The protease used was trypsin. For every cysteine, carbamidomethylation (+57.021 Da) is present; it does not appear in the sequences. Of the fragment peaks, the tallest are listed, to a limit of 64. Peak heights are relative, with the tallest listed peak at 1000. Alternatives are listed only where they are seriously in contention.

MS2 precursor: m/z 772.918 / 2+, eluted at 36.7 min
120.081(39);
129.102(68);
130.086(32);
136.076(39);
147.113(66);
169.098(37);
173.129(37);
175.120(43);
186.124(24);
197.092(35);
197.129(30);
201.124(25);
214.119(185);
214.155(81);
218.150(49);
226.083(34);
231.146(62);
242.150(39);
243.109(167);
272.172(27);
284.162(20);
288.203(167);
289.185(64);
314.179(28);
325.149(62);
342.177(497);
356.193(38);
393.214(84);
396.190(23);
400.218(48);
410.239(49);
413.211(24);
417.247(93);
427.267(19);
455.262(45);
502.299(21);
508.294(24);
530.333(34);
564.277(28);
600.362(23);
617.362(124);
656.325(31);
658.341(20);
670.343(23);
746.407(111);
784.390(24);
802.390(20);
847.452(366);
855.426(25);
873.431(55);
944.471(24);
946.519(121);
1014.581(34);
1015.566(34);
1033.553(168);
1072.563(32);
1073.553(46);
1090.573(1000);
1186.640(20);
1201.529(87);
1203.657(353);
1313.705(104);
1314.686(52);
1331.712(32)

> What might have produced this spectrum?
{"NVAGEVKTQ[+0.9840]EVTLR": "fairly confident"}

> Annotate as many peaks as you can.
173.129 -> int. VT-CO, 175.120 -> y_1, 186.124 -> a_2, 197.092 -> b_2-NH3, 201.124 -> int. VT, 214.119 -> b_2, 288.203 -> y_2, 325.149 -> b_4-NH3, 342.177 -> b_4, 400.218 -> b_8(2+), 617.362 -> y_5, 746.407 -> y_6, 847.452 -> y_7, 1186.640 -> y_10-NH3, 1203.657 -> y_10, 1313.705 -> y_12-H2O, 1314.686 -> y_12-NH3, 1331.712 -> y_12